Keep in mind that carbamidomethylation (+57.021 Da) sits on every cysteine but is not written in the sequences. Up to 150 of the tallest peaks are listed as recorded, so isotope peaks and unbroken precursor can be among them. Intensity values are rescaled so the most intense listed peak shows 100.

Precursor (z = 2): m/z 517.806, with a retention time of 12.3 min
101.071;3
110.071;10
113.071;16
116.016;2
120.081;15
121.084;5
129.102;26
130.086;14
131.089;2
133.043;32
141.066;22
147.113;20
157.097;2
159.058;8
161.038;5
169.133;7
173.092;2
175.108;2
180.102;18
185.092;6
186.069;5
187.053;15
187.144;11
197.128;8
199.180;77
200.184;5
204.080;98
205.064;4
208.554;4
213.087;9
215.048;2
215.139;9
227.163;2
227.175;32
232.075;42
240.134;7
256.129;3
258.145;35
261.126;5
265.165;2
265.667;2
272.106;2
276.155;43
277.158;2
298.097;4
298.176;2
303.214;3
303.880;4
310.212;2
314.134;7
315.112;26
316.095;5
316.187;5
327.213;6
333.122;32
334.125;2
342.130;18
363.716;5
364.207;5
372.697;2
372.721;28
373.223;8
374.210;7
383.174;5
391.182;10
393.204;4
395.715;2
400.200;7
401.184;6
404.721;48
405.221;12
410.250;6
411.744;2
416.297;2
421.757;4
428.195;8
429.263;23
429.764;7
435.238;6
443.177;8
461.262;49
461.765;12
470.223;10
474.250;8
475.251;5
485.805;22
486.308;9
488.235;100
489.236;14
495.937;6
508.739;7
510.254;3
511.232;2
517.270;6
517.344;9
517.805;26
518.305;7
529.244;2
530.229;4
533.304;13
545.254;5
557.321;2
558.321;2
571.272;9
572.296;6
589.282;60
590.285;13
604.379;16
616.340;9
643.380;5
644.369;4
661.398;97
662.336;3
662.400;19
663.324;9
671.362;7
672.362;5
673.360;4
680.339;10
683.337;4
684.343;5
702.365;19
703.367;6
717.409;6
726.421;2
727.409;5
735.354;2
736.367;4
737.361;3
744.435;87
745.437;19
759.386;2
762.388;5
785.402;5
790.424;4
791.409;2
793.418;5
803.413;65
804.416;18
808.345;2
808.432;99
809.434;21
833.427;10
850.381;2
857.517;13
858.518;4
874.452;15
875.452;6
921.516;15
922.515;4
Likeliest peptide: ILM[Oxidation]GSTLRK
P(correct): 99%
Chemical formula: C44H83N13O13S
Calculated monoisotopic mass: 1033.5954 Da
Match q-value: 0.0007
Neutral mass: 1033.597 Da
Order not shown by the fragments: S5-T6
Assigned peaks:
  129.10 y1-18
  130.09 y1-17
  131.09 y1-17+i
  147.11 y1
  199.18 a2
  200.18 a2+i
  227.18 b2
  303.21 y2
  310.21 b3-64
  372.72 y7-64(2+)
  373.22 y7-64(2+)+i
  374.21 b3
  395.72 y7-18(2+)
  404.72 y7(2+)
  405.22 y7(2+)+i
  416.30 y3
  429.26 y8-64(2+)
  429.76 y8-64(2+)+i
  461.26 y8(2+)
  461.77 y8(2+)+i
  485.81 parent-64(2+)
  486.31 parent-64(2+)+i
  517.81 parent(2+)
  518.31 parent(2+)+i
  604.38 y5
  644.37 y6-17
  661.40 y6
  662.40 y6+i
  744.44 y7-64
  745.44 y7-64+i
  790.42 y7-18
  791.41 y7-17
  808.43 y7
  809.43 y7+i
  857.52 y8-64
  858.52 y8-64+i
  921.52 y8
  922.52 y8+i
Likely also present: RLGM[Oxidation]FNIQHCKK (3+, m/z 516.60): b3 327.21, y3 435.24, b4 474.25, y4 572.30, b6 735.35

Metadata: The sample under study is from Homo sapiens. Experimental condition: material: right atrium biopsy; clinical group: mitral valve regurgitation; fraction: 6. Digestion: trypsin. Mass spectrometer: Q Exactive. Fragmentation method: HCD.